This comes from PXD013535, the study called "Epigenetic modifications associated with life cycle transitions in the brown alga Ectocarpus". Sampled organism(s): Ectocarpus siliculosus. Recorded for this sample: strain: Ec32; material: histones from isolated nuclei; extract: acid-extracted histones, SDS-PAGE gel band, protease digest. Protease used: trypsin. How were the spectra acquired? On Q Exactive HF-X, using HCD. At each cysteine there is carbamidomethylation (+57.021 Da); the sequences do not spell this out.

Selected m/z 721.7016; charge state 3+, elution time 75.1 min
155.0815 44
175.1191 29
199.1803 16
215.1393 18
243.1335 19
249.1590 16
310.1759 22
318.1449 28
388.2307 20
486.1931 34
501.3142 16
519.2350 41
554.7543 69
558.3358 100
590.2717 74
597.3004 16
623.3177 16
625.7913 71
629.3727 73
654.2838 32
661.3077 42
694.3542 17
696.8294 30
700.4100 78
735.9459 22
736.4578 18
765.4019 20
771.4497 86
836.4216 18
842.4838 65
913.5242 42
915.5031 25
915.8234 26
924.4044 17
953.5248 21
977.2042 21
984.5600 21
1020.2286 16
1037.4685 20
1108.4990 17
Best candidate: GGGGQEPAPGSAAAAAAAAAAGLAAAR
Probability: 0.99
Mods: none | Molecular formula: C89H147N31O32 | Calculated monoisotopic mass: 2162.0828 Da | Precursor error: +0.1 ppm | Matched intensity: 49% | Protein match: Uncharacterized protein (Esi_0035_0125, D7FYX2) | Observed mass: 2162.083 Da
Fragment annotation:
| m/z | ion |
|---|---|
| 155.0815 | PG internal |
| 175.1191 | y(1) |
| 388.2307 | y(4) |
| 486.1931 | b(6) |
| 501.3142 | y(5) |
| 558.3358 | y(6) |
| 629.3727 | y(7) |
| 654.2838 | b(8) |
| 700.4100 | y(8) |
| 771.4497 | y(9) |
| 842.4838 | y(10) |
| 913.5242 | y(11) |
| 984.5600 | y(12) |
| 1037.4685 | b(13) |
| 1108.4990 | b(14) |